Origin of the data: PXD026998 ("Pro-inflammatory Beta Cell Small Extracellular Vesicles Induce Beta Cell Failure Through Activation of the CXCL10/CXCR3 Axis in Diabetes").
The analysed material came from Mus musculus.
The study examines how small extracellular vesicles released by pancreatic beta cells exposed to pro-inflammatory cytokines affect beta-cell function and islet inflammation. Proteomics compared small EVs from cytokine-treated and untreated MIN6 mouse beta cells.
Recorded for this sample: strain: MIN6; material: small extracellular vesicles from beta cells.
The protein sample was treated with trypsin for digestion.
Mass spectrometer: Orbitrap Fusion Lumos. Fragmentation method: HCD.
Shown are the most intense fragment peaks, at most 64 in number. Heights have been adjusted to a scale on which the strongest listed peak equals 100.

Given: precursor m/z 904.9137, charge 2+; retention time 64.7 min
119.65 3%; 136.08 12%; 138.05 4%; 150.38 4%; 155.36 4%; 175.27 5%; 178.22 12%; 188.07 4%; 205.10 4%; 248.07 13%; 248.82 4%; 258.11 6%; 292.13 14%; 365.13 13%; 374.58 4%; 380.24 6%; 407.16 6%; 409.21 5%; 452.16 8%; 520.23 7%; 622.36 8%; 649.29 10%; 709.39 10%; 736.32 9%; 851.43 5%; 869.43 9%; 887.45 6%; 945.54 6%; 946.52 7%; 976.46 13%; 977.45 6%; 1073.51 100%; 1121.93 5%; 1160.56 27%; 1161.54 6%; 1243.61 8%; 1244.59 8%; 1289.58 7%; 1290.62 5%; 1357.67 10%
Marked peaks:
136.08: imm Y
205.10: y(1)
248.07: int(SC[+57.0215])
258.11: int(QE)
292.13: int(YQ)
365.13: y(2)
407.16: int(DYQ)
452.16: y(3)
520.23: b(4)
649.29: b(5)
736.32: b(6)
976.46: y(8)
1073.51: y(9)
1160.56: y(10)
1244.59: b(11)
1289.58: y(11)
1357.67: b(12)
Top hit: LDYQESPPGKEISC[+57.0215]W - almost certain
Monoisotopic mass: 1807.8087 Da
Error: +2.3 ppm
Share of listed intensity explained: 66%
Source protein: Inter-alpha-trypsin inhibitor heavy chain H4 (ITIH4, Q3T052)
Species: Bos taurus
Precursor neutral mass: 1807.813 Da